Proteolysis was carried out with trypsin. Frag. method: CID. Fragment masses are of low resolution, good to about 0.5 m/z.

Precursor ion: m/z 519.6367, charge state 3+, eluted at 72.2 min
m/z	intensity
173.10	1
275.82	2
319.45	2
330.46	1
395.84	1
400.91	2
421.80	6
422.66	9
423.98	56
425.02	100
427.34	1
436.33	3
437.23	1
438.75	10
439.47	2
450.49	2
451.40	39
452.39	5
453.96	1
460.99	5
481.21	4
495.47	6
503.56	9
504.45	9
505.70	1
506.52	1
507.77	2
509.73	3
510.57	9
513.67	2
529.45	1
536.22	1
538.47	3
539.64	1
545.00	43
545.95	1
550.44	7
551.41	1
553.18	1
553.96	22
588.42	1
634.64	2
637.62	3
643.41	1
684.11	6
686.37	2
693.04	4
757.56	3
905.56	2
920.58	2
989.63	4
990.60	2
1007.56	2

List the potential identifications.
TAVDSLVAYSVK(+304.21)
Match confidence: 99%

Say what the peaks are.
545.00,b11-H2O^2
451.40,y1
553.96,b11^2
504.45,b10^2
550.44,y2
684.11,y10-H2O^2
495.47,b10-H2O^2
460.99,b9^2
452.39,y1 iso1
989.63,b10-H2O
693.04,y10^2
436.33,y5^2
757.56,b8
637.62,y3
400.91,y4^2
920.58,b9
686.37,b7
319.45,y3^2
990.60,b10-H2O iso1
551.41,y2 iso1

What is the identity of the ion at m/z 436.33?
For m/z 436.33, the assignment is y5^2: the last 5 residues (AYSVK), charge 2+.

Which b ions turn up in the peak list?
b7, b8, b9, b10 and b11.